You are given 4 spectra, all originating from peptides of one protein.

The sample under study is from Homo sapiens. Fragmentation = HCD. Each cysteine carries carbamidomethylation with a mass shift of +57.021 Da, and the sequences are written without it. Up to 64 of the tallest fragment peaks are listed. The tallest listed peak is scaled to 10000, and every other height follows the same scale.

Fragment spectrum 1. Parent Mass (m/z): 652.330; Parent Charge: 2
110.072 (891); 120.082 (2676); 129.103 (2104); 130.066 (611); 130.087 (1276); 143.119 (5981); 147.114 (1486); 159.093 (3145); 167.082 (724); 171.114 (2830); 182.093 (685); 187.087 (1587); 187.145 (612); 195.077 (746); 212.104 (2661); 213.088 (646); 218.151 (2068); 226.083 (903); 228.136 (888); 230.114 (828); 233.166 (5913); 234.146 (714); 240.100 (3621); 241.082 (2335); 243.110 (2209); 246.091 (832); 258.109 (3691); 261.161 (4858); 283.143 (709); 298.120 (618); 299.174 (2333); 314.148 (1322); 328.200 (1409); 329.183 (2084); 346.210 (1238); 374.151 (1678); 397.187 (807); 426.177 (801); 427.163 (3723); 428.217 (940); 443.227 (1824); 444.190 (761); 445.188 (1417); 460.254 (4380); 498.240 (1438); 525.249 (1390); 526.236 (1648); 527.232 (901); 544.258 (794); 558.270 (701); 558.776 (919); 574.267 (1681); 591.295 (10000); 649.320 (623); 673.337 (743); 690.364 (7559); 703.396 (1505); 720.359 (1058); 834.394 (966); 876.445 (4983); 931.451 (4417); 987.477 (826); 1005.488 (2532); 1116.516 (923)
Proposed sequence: AVQEWVMNQAK
Estimated confidence: 99%
What each peak is: 591.295: y5, 690.364: y6, 143.119: a2, 876.445: y7, 460.254: y4, 258.109: internal-QE, 240.100: internal-QE-H2O, 159.093: W immonium, 171.114: b2, 1005.488: y8, 299.174: b3, 243.110: internal-NQ, 129.103: y1-H2O, 329.183: y3-NH3, 218.151: y2, 443.227: y4-NH3, 574.267: y5-NH3, 374.151: internal-MNQ, 147.114: y1, 445.188: internal-MNQA, 328.200: y3-H2O, 314.148: internal-NQA, 130.087: y1-NH3, 346.210: y3, 428.217: b4, 1116.516: y9-NH3, 558.776: y9-H2O²⁺ iso1, 228.136: internal-VQ, 246.091: internal-MN, 230.114: internal-QE-CO, 987.477: y8-H2O, 426.177: internal-QEW-H2O, 444.190: internal-QEW, 673.337: y6-NH3, 558.270: y9-H2O²⁺

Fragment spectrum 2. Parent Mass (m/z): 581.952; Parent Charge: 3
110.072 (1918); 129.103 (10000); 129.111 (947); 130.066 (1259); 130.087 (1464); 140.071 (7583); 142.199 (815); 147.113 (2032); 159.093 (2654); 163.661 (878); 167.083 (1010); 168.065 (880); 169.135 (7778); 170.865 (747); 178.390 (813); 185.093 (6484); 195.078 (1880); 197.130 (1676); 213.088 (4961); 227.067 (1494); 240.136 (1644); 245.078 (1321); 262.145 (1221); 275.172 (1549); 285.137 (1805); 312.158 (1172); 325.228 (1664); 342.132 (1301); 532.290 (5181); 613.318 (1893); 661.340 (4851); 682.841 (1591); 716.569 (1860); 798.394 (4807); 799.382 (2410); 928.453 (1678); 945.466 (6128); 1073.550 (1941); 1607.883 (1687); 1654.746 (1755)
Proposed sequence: ETEDPVKFHEAWQK
Estimated confidence: 99%
What each peak is: 129.103: y1-H2O, 169.135: internal-PV-CO, 945.466: y7, 532.290: y4, 213.088: b2-H2O, 661.340: y5, 798.394: y6, 159.093: W immonium, 799.382: b7, 147.113: y1, 1073.550: y8, 110.072: H immonium, 285.137: internal-FH, 928.453: b8-H2O, 197.130: internal-PV, 275.172: y2, 227.067: internal-ED-H2O, 130.087: y1-NH3, 245.078: internal-ED, 342.132: b3-H2O, 312.158: internal-DPV

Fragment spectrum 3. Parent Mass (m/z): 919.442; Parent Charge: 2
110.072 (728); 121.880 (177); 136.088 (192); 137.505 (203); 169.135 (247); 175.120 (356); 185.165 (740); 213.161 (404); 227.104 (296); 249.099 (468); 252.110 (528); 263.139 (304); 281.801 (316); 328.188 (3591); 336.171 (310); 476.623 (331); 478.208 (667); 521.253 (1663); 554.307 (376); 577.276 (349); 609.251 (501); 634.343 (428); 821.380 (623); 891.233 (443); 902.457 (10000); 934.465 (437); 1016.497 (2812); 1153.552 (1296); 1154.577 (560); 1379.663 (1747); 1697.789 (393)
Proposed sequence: VIDMPEHNPGNLGGTMR
Estimated confidence: 99%
What each peak is: 902.457: y9, 328.188: b3, 1016.497: y10, 1379.663: y13, 521.253: y5, 1153.552: y11, 185.165: a2, 110.072: H immonium, 478.208: internal-PEHN, 252.110: internal-HN, 634.343: y6, 213.161: b2, 175.120: y1, 577.276: y11²⁺, 227.104: internal-PE

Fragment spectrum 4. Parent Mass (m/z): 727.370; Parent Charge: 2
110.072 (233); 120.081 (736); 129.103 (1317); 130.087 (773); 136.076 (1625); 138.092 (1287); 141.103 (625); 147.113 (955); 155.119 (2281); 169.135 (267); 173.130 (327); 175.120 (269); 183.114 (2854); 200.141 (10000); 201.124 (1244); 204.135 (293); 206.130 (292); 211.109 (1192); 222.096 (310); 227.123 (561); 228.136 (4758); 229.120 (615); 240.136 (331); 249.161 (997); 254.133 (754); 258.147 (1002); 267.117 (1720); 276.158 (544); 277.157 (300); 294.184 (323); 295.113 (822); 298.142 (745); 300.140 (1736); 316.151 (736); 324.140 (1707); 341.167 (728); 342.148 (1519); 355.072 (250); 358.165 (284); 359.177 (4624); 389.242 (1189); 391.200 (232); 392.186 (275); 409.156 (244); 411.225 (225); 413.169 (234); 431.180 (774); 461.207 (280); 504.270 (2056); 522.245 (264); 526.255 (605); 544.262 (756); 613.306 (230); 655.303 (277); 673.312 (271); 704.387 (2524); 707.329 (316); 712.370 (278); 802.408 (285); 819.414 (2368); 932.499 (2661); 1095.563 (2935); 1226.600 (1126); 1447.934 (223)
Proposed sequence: NLMYIDSIDLEK
Estimated confidence: 99%
What each peak is: 200.141: a2, 228.136: b2, 359.177: b3, 1095.563: y9, 183.114: internal-SI-H2O, 932.499: y8, 704.387: y6, 819.414: y7, 504.270: y4, 267.117: internal-MY-CO, 136.076: Y immonium, 342.148: b3-NH3, 129.103: y1-H2O, 201.124: internal-SI, 211.109: b2-NH3, 389.242: y3, 1226.600: y10, 258.147: y2-H2O, 249.161: internal-YI-CO, 147.113: y1, 295.113: internal-MY, 431.180: internal-DSID, 130.087: y1-NH3, 298.142: internal-IDS-H2O, 316.151: internal-IDS, 341.167: b3-H2O, 229.120: internal-ID, 276.158: y2, 173.130: internal-SI-CO, 277.157: internal-YI, 358.165: internal-DLE, 392.186: internal-YID, 522.245: b4

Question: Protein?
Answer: CTP synthase 2 (CTPS2, Q9NRF8).

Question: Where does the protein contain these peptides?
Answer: AVQEWVMNQAK (120-130), NLMYIDSIDLEK (333-344), ETEDPVKFHEAWQK (347-360), VIDMPEHNPGNLGGTMR (433-449).

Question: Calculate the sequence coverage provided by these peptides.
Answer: Coverage 9% (54/586 residues).